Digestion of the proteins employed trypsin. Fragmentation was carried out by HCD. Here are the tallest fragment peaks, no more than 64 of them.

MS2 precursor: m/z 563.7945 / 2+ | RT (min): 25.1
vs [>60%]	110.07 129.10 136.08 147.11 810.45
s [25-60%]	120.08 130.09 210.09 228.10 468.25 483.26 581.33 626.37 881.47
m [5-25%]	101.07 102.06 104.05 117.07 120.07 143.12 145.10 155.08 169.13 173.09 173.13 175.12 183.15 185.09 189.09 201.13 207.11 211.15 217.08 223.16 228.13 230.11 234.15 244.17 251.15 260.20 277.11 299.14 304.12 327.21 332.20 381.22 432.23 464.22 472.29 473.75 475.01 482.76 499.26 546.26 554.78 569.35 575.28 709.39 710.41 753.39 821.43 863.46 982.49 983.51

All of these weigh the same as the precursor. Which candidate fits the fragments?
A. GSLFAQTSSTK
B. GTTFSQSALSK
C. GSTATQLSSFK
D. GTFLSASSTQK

C, namely GSTATQLSSFK.

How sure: confident
Annotation:
mz,ion
147.11,y1
381.22,y3
468.25,y4
581.33,y5
709.39,y6
810.45,y7
881.47,y8
546.26,b6
129.10,y1-H2O
130.09,y1-NH3
863.46,y8-H2O
432.23,y8-H2O^2
482.76,y9-H2O^2
483.26,y9-NH3^2
228.10,b3-H2O
299.14,b4-H2O
117.07,a2
554.78,p-H2O^2
101.07,immonium Q
120.08,immonium F